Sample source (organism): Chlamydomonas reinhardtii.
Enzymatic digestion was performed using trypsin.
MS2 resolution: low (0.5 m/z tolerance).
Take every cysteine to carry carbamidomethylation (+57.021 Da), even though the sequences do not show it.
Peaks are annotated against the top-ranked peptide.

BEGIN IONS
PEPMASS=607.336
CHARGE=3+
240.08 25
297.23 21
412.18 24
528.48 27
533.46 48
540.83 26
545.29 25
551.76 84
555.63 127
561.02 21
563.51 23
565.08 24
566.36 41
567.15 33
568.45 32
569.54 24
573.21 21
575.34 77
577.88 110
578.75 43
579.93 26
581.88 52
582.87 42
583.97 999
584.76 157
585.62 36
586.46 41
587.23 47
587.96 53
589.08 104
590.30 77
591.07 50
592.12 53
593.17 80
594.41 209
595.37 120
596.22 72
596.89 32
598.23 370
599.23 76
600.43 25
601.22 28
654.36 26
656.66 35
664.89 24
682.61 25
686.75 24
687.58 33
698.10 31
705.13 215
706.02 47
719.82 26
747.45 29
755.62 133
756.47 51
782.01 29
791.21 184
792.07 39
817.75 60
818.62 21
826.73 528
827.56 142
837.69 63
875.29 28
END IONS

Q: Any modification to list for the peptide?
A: Nope.

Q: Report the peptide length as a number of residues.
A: The peptide is 18 residues long.

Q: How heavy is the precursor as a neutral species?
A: 1818.986 Da, i.e. (m/z − 1.00728) × 3.

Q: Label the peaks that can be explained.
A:
705.13	y13²⁺
755.62	y14²⁺
791.21	y15²⁺
826.73	y16²⁺
583.97	y17³⁺
240.08	b3
412.18	b5
594.41	y6-NH3
577.88	y17-H2O³⁺

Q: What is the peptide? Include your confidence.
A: APAATPQVTKDEPAPAKK, probability 0.99

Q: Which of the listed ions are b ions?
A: b3 and b5.

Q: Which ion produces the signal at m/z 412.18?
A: The m/z 412.18 peak is b5, meaning the first 5 residues (APAAT), charge 1+.